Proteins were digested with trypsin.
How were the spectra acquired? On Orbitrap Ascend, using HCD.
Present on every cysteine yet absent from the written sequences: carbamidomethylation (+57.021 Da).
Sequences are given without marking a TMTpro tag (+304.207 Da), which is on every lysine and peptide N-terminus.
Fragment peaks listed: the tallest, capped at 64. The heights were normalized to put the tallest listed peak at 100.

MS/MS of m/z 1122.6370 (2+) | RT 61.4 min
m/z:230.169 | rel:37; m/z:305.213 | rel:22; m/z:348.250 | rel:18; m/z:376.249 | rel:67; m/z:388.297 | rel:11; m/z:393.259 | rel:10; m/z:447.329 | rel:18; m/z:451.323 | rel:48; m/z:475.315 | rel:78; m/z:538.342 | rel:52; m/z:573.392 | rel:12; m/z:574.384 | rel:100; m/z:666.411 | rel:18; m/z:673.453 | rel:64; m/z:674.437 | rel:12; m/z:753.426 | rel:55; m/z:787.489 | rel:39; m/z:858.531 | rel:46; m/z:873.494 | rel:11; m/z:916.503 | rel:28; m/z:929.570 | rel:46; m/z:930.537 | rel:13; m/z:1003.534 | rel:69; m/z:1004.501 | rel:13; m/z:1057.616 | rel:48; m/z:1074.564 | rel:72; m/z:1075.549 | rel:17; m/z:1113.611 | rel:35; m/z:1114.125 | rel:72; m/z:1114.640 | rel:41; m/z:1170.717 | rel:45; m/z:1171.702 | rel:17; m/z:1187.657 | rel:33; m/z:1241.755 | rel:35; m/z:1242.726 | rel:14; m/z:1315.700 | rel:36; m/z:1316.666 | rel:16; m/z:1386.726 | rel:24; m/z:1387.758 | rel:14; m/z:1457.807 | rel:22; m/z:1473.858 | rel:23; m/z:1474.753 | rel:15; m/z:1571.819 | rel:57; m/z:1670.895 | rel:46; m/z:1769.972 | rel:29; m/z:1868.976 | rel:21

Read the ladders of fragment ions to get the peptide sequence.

Precursor: m/z 1122.6370; charge: 2+; neutral mass: 2243.259 Da.

For the y series, read from the C-terminus and start from water plus a proton (19.018):
y1 451.323: +432.305 = K(+304.21)
y2 538.342: +87.019 = S
y3 666.411: +128.069 = Q
y4 753.426: +87.015 = S
y5 916.503: +163.077 = Y
y6 1003.534: +87.031 = S
y7 1074.564: +71.030 = A
y8 1187.657: +113.093 = L/I
y9 1315.700: +128.043 = Q
y10 1386.726: +71.026 = A
y12 1571.819: +185.093 = possibly A + N, or G + Q
y13 1670.895: +99.076 = V
y14 1769.972: +99.077 = V
Remainder from the last y ion to MH+: 474.29 = possibly A + V, or G + L/I, after taking off the terminal +304.21

b fragments, read from the N-terminus, starting with one proton (1.007):
b1 376.249: +375.242 = A with the terminal +304.21
b2 475.315: +99.066 = V
b3 574.384: +99.069 = V
b4 673.453: +99.069 = V
b5 787.489: +114.036 = N
b6 858.531: +71.042 = A
b7 929.570: +71.039 = A
b8 1057.616: +128.046 = Q
b9 1170.717: +113.101 = L/I
b10 1241.755: +71.038 = A

The matched sequence, AVVVNAAQLASYSQSK, has a theoretical mass of 2243.277 Da. Note that the steps do not separate L from I.

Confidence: 99%
Fragment annotation:
- 451.323: y1
- 538.342: y2
- 666.411: y3
- 753.426: y4
- 916.503: y5
- 1003.534: y6
- 1074.564: y7
- 1187.657: y8
- 1315.700: y9
- 1386.726: y10
- 1457.807: y11
- 1571.819: y12
- 1670.895: y13
- 1769.972: y14
- 376.249: b1
- 475.315: b2
- 574.384: b3
- 673.453: b4
- 787.489: b5
- 858.531: b6
- 929.570: b7
- 1057.616: b8
- 1170.717: b9
- 1241.755: b10
- 1473.858: b12-H2O
- 348.250: a1
- 447.329: a2
- 1114.125: p-NH3^2
- 305.213: whole tag